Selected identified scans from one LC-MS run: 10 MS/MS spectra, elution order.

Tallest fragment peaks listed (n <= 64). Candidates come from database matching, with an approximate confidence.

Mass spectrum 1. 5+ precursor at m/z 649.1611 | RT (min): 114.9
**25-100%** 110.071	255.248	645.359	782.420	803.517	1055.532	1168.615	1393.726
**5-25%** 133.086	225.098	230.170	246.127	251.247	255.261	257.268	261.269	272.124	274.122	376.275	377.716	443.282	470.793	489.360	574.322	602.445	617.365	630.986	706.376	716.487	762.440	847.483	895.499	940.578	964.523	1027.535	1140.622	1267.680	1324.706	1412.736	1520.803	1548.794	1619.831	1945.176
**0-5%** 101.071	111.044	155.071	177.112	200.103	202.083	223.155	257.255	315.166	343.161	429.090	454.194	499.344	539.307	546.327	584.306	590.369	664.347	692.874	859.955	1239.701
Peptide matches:
- (+229.16)-VNMAHLC(+57.02)IVGSHAVNGVAQIHSNIIK(+229.16) with an M+1 precursor | 0.90
PTMs: a TMT 6/10/11-plex tag on the N-terminus, carbamidomethylation on C7 and a TMT 6/10/11-plex tag on K26
Cleavages seen: 19 of 25
Peak identities: imm. Q 101.07 | imm. H 110.07 | internal AQ 200.10 | internal SN 202.08 | internal SH 225.10 | intact tag 230.17 | internal LC(+57.02)-CO 246.13 | internal LC(+57.02) 274.12 | internal SNI 315.17 | y1 376.28 | b2 443.28 | y6^2 470.79 | y2 489.36 | a3 546.33 | b3 574.32 | y3 602.45 | a4 617.37 | b4 645.36 | b11^2 706.38 | y4 716.49 | b5 782.42 | y5 803.52 | b14^2 859.96 | b6 895.50 | y6 940.58 | a7 1027.54 | b7 1055.53 | a8 1140.62 | b8 1168.62 | b9 1267.68 | b10 1324.71 | b11-H2O 1393.73 | a12 1520.80 | b12 1548.79 | b13 1619.83

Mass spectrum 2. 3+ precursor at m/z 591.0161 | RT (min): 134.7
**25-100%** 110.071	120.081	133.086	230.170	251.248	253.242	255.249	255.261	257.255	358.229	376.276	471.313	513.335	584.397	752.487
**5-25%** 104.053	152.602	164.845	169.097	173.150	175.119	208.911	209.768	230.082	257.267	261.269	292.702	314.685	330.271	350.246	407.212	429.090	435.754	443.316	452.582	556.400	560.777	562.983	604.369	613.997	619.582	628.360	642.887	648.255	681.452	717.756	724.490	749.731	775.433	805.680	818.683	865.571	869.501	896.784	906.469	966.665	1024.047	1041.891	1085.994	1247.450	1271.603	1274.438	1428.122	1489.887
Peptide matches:
- (+229.16)-QILPALMFDHK(+229.16) | 0.99
PTMs: a TMT 6/10/11-plex tag on the N-terminus and a TMT 6/10/11-plex tag on K11
Cleavages seen: 10 of 10
Peak identities: imm. M 104.05 | imm. H 110.07 | imm. F 120.08 | internal PA 169.10 | intact tag 230.17 | y3^2 314.69 | b1 358.23 | y1 376.28 | a2 443.32 | b2 471.31 | y2 513.34 | a3 556.40 | b3 584.40 | y3 628.36 | b4 681.45 | a5 724.49 | b5 752.49 | y4 775.43 | b6 865.57 | y5 906.47

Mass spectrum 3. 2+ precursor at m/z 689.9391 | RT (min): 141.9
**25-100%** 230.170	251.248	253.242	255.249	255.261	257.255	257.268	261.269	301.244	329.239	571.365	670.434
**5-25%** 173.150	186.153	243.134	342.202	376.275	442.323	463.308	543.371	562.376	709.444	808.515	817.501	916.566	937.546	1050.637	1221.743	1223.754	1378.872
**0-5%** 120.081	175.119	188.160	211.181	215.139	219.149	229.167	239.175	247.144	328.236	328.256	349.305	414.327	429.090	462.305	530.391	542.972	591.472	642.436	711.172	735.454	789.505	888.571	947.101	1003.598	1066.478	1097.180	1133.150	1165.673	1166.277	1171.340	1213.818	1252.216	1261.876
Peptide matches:
- (+229.16)-VLEVFVSK(+229.16) | 0.99
PTMs: a TMT 6/10/11-plex tag on the N-terminus and a TMT 6/10/11-plex tag on K8
Cleavages seen: 7 of 7
Peak identities: imm. F 120.08 | intact tag 230.17 | a1 301.24 | b1 329.24 | internal LEV 342.20 | y1 376.28 | a2 414.33 | b2 442.32 | y2 463.31 | a3 543.37 | y3 562.38 | b3 571.37 | a4 642.44 | b4 670.43 | y4 709.44 | a5 789.51 | y5 808.52 | b5 817.50 | a6 888.57 | b6 916.57 | b7 1003.60 | y7 1050.64 | p 1378.87

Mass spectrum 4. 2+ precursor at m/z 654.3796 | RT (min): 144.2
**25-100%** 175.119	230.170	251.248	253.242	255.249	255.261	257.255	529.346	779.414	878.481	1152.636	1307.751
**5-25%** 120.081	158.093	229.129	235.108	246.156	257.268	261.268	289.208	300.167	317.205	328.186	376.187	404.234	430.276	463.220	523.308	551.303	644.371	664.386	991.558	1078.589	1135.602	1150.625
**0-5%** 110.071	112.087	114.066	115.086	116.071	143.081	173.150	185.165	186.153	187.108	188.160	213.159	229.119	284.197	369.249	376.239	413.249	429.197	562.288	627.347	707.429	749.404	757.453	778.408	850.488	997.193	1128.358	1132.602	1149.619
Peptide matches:
- (+229.16)-SSFLDVLAAR | 0.99
PTMs: a TMT 6/10/11-plex tag on the N-terminus
Cleavages seen: 9 of 9
Peak identities: imm. R-NH3 112.09 | internal AA-CO 115.09 | imm. F 120.08 | internal AA 143.08 | y1-NH3 158.09 | y1 175.12 | internal VL-CO 185.17 | internal VL 213.16 | internal LD 229.12 | y2-NH3 229.13 | intact tag 230.17 | internal SF 235.11 | y2 246.16 | internal VLA 284.20 | a1 289.21 | y3-NH3 300.17 | b1 317.21 | internal LDV 328.19 | internal FLD 376.19 | a2 376.24 | b2 404.23 | y4-NH3 413.25 | y4 430.28 | internal SFLD 463.22 | a3 523.31 | y5 529.35 | b3 551.30 | y6-NH3 627.35 | y6 644.37 | b4 664.39 | y7 757.45 | b5 779.41 | a6 850.49 | b6 878.48 | b7 991.56 | p 1307.75

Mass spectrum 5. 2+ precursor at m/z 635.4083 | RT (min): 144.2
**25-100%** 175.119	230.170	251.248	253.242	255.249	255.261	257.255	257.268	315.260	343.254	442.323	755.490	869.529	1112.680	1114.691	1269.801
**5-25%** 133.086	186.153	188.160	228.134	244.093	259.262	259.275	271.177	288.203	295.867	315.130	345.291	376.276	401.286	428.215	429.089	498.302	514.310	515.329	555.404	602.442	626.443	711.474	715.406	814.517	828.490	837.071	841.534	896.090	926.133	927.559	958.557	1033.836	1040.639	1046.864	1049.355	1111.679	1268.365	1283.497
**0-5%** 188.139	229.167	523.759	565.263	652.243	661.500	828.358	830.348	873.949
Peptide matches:
- (+229.16)-LVLAENLLR | 0.99
PTMs: a TMT 6/10/11-plex tag on the N-terminus
Cleavages seen: 8 of 8
Peak identities: y1 175.12 | intact tag 230.17 | y2-NH3 271.18 | y2 288.20 | internal AEN 315.13 | a1 315.26 | b1 343.25 | y3 401.29 | internal LAEN 428.22 | b2 442.32 | y4-NH3 498.30 | y4 515.33 | b3 555.40 | b4 626.44 | y6 715.41 | b5 755.49 | y7 828.49 | a6 841.53 | b6 869.53 | y8 927.56 | p 1269.80

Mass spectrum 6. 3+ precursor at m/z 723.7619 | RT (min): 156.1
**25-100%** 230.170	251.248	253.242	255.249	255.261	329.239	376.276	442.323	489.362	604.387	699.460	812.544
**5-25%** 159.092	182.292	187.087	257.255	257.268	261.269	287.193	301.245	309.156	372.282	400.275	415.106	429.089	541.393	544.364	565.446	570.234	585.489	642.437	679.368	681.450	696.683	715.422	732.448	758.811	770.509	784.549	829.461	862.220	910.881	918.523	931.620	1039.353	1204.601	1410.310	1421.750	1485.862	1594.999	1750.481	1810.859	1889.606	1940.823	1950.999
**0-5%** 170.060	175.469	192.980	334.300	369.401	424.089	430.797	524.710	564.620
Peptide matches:
- (+229.16)-VIVTGLPPTGSWQDLK(+229.16) | 0.99
PTMs: a TMT 6/10/11-plex tag on the N-terminus and a TMT 6/10/11-plex tag on K16
Cleavages seen: 11 of 15
Peak identities: imm. W 159.09 | intact tag 230.17 | a1 301.25 | b1 329.24 | y1 376.28 | b2 442.32 | y2 489.36 | b3 541.39 | y3 604.39 | b4 642.44 | y10^2 679.37 | b5-H2O 681.45 | b5 699.46 | y4-NH3 715.42 | y4 732.45 | a6 784.55 | b6 812.54 | y5 918.52

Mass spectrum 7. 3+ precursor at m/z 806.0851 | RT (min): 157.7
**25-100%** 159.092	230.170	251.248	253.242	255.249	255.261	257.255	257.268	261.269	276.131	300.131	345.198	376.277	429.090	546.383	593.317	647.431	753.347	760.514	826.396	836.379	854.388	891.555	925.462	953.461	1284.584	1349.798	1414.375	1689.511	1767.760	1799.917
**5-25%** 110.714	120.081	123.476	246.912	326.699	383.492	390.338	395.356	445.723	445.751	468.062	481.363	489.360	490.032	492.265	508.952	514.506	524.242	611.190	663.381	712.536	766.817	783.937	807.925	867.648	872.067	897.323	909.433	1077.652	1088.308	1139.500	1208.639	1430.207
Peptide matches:
- (+229.16)-DFTC(+57.02)TVWSGNQMITGLK(+229.16) | 0.99
PTMs: a TMT 6/10/11-plex tag on the N-terminus, carbamidomethylation on C4 and a TMT 6/10/11-plex tag on K17
Cleavages seen: 12 of 16
Peak identities: imm. F 120.08 | imm. W 159.09 | intact tag 230.17 | internal GNQ 300.13 | b1 345.20 | y1 376.28 | y2 489.36 | b2 492.27 | y3 546.38 | b3 593.32 | y4 647.43 | b4 753.35 | y5 760.51 | a5 826.40 | b5-H2O 836.38 | b5 854.39 | y6 891.56 | a6 925.46 | b6 953.46

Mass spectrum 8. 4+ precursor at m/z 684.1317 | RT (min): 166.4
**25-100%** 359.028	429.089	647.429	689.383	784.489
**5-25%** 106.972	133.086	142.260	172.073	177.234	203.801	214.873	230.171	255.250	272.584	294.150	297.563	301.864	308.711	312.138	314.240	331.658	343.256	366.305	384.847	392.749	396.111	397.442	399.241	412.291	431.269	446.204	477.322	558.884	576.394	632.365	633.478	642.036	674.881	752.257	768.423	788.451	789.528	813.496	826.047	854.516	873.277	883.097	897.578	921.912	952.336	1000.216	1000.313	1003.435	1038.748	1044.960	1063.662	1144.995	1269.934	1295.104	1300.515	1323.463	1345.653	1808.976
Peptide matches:
- (+229.16)-ISMAGVSSGNVGYLAEAIHAVTK(+229.16) | 0.90
PTMs: a TMT 6/10/11-plex tag on the N-terminus and a TMT 6/10/11-plex tag on K23
Cleavages seen: 9 of 22
Peak identities: intact tag 230.17 | b1 343.26 | y5^2 392.75 | y2 477.32 | y3 576.39 | b4 632.37 | y4 647.43 | b5 689.38 | y5 784.49 | b6 788.45 | y6 897.58

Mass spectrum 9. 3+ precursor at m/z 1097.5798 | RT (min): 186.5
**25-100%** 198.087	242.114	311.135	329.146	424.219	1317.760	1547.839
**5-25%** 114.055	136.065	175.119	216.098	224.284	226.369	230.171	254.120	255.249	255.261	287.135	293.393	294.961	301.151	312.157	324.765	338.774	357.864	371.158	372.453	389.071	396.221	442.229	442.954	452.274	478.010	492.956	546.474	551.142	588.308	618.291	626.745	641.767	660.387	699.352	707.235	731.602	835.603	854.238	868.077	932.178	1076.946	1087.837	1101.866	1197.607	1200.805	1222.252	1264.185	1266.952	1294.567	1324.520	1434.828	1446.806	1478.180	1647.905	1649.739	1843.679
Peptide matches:
- (+42.01)-AQSILDTASGASTGTLQVTEPLNFWAGK(+229.16)R | 0.90
PTMs: acetylation on the N-terminus and a TMT 6/10/11-plex tag on K28
Cleavages seen: 7 of 28
Peak identities: b1 114.06 | y1 175.12 | internal ASG-H2O 198.09 | internal ASG 216.10 | intact tag 230.17 | b2 242.11 | internal ASGA 287.14 | a3 301.15 | b3-H2O 311.14 | b3 329.15 | b4-H2O 424.22 | b4 442.23 | y9 1317.76 | y10 1446.81

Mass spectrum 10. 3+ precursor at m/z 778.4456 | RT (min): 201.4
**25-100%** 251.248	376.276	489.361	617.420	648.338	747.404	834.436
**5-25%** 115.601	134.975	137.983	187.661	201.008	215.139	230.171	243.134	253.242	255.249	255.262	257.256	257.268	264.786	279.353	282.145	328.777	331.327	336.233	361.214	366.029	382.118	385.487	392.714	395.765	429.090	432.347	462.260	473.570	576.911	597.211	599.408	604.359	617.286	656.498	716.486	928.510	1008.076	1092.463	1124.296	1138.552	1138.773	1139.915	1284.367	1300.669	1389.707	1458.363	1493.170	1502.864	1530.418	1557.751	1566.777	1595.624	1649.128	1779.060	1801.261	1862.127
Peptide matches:
- (+229.16)-MTWVSPTTLEELVQLK(+229.16) | 0.99
PTMs: a TMT 6/10/11-plex tag on the N-terminus and a TMT 6/10/11-plex tag on K16
Cleavages seen: 9 of 15
Peak identities: intact tag 230.17 | b1 361.21 | y1 376.28 | b2 462.26 | y2 489.36 | y3-H2O 599.41 | y3 617.42 | b3 648.34 | y4 716.49 | b4 747.40 | b5 834.44

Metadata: The sample material stems from Cyprinodon variegatus. Recorded for this sample: run type: fraction series; material: liver; sex: male; TMT mix: 5 ethinyl estradiol 100 ng/L pools and 5 solvent control (DMSO) pools; time: 7 days exposure. The peptides come from proteins digested with trypsin. These spectra were measured on LTQ Orbitrap Elite.